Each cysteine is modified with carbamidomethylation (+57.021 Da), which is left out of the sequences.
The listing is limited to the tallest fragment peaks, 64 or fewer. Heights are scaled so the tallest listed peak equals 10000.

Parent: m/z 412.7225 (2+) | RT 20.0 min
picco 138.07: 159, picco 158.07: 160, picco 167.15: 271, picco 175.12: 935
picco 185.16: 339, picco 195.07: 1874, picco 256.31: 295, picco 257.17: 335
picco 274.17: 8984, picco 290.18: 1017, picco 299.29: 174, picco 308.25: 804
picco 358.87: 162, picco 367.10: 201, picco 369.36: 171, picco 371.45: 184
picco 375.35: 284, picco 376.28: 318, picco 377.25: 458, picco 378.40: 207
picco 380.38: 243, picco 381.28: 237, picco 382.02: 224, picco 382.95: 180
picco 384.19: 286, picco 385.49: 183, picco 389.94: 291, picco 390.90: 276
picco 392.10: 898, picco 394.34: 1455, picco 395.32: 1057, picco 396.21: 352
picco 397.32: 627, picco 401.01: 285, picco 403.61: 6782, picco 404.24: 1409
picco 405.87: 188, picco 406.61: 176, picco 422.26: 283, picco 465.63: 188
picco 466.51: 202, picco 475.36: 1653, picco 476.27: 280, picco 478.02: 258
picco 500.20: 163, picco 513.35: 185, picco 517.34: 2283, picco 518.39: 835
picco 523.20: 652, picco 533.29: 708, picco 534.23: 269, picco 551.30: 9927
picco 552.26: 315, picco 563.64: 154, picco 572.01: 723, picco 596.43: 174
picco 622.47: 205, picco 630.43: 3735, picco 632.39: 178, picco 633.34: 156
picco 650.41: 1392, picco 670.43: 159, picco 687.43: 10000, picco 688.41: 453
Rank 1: HGLNEVR (99%)
PTMs: none
Elemental formula: C34H57N13O11
Precursor error: +0.5 ppm
Bond coverage: 6 of 6
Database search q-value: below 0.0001
Protein match: Aspartate carbamoyltransferase catalytic subunit (pyrB, A6QGA1)
Residues: 233-239
Taxon: Staphylococcus aureus
Precursor neutral mass: 823.430 Da
Order not fixed by the main ion series: none
Peak assignments:
* 175.12 = y1
* 274.17 = y2
* 517.34 = y4
* 630.43 = y5
* 687.43 = y6
* 195.07 = b2
* 308.25 = b3
* 422.26 = b4
* 551.30 = b5
* 650.41 = b6
* 256.31 = y2-18
* 257.17 = y2-17
* 290.18 = b3-18
* 533.29 = b5-18
* 167.15 = a2
* 403.61 = precursor-18(2+)
* 518.39 = y4 M+1
* 552.26 = b5 M+1
* 688.41 = y6 M+1

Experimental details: Sample species: Staphylococcus aureus subsp. aureus str. Newman. Proteolytic enzyme: trypsin. Precursor fragmentation: CID. Fragment tolerance: 0.5 m/z.